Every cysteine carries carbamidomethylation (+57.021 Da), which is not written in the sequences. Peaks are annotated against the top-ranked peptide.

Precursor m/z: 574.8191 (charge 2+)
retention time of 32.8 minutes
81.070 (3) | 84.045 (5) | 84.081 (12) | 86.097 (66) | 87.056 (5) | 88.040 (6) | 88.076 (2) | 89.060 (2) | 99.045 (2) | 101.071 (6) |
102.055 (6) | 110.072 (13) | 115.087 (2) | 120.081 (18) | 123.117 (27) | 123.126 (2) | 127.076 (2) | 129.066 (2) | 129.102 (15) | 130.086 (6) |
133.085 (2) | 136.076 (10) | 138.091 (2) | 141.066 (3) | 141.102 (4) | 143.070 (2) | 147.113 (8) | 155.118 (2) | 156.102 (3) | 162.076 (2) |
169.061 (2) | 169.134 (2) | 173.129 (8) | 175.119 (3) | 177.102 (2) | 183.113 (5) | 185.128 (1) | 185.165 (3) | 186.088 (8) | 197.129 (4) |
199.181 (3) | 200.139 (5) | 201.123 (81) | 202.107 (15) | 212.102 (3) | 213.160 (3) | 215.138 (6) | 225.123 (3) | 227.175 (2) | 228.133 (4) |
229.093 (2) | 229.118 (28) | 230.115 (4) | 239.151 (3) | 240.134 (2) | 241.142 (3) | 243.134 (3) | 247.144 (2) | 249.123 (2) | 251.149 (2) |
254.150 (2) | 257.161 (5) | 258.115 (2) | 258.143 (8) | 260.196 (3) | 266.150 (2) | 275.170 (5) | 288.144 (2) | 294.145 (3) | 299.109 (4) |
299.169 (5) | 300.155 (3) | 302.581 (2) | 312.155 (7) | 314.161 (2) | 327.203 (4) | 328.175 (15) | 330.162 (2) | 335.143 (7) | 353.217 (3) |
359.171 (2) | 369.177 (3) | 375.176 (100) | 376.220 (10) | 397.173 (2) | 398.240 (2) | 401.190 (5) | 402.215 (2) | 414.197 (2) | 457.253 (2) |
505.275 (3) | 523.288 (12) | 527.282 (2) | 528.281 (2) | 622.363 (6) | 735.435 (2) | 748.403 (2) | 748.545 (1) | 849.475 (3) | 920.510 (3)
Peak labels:
m/z 147.11: y(1) +K
m/z 275.17: y(2) +Q
m/z 376.22: y(3) +T
m/z 523.29: y(4) +F
m/z 622.36: y(5) +V
m/z 735.44: y(6) +L
m/z 849.48: y(7) +N
m/z 920.51: y(8) +A
m/z 229.12: b(2) +DL
m/z 300.16: b(3) +A
m/z 414.20: b(4) +N
m/z 527.28: b(5) +L
m/z 129.10: y(1)-H2O
m/z 130.09: y(1)-NH3
m/z 257.16: y(2)-H2O
m/z 258.14: y(2)-NH3
m/z 505.28: y(4)-H2O
m/z 397.17: b(4)-NH3
m/z 88.04: a(1)
m/z 201.12: a(2)
m/z 299.17: internal-LAN
m/z 327.20: internal-NLV
m/z 398.24: internal-ANLV
m/z 84.05: imm(Q-NH3)
m/z 84.08: imm(K-NH3)
m/z 86.10: imm(L/I)
m/z 87.06: imm(N)
m/z 101.07: imm(Q)
m/z 120.08: imm(F)
Shortlist:
  DLANLVFTQK: firm
Modifications: none
Formula: C52H85N13O16
Theoretical neutral mass: 1147.6237 Da
Mass error: -0.1 ppm
Bonds covered: 8 of 9
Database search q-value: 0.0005
Source protein: Syntaxin, Qa-SNARE family (PF3D7_1210100, Q8I5U8)
Position in protein: 238-247
Neutral mass: 1147.624 Da

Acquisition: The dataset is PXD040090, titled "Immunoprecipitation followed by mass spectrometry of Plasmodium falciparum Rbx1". The sample comes from Plasmodium falciparum 3D7. Interaction partners of the Plasmodium falciparum RING-box protein Rbx1 were identified by Myc-Trap immunoprecipitation from parasites episomally expressing myc-tagged PfRbx1. Wild type D10 parasites processed the same way served as the control, with three experiments each. Recorded for this sample: genotype: episomal PfRbx1-myc expression; treatment: Myc-Trap immunoprecipitation; extract: anti-Myc immunoprecipitate eluate. Digestion protease: trypsin. Instrument and fragmentation method: Q Exactive HF, HCD.